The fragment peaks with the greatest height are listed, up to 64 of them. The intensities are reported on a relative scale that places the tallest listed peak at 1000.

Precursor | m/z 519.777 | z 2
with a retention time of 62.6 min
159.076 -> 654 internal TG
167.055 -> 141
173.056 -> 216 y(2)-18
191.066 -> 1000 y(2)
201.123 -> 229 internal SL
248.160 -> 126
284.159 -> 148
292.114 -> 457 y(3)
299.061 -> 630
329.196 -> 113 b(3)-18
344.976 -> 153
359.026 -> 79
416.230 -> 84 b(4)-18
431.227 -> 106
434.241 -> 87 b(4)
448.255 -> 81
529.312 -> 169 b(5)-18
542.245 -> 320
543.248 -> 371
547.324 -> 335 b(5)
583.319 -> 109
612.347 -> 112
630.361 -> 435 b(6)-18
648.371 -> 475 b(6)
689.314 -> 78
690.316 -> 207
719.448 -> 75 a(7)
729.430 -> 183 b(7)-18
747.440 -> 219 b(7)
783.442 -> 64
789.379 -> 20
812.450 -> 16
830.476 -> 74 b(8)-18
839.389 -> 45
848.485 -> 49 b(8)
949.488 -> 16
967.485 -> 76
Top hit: KAFSLTVTGD
ID confidence: 99%
PTMs: none
Theoretical neutral mass: 1037.5393 Da
Order taken from the database: K1-S4, G9-D10

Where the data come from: Taxonomy: Salmo salar. Sample conditions: material: blood plasma. The proteins had been digested by trypsin. Instrument: Q Exactive.